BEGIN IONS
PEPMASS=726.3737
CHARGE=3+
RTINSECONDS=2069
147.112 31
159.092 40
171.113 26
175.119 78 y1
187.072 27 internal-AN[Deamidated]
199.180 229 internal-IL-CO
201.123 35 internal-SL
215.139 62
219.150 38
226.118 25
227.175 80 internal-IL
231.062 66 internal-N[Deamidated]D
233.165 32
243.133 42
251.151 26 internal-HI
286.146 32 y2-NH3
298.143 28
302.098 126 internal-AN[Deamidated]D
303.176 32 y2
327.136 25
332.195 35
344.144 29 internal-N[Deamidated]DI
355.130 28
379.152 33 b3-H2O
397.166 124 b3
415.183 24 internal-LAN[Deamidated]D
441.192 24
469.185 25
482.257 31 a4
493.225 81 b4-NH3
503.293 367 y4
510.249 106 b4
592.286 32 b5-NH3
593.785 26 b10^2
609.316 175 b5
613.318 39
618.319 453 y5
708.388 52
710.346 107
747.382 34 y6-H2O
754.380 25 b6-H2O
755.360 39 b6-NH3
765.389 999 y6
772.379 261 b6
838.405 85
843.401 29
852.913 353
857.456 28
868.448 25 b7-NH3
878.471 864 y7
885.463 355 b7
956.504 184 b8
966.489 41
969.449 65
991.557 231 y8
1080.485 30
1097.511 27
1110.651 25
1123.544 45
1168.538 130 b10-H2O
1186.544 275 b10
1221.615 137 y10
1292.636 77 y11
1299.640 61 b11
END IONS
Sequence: QMHIVYLAN[Deamidated]DILFDSLQR [very likely, 95%]
Modifications: deamidation on N9
Calculated mass: 2176.0987 Da
Explained intensity: 81%
Bond coverage: 13 of 17
Order not shown by the fragments: Q1-H3, N9-D10, S15-L16

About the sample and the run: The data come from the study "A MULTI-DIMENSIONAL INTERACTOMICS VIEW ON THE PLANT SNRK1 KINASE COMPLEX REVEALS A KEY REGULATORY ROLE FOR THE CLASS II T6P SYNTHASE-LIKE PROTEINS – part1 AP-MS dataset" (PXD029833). The biological material was derived from Arabidopsis thaliana. The digestion used trypsin.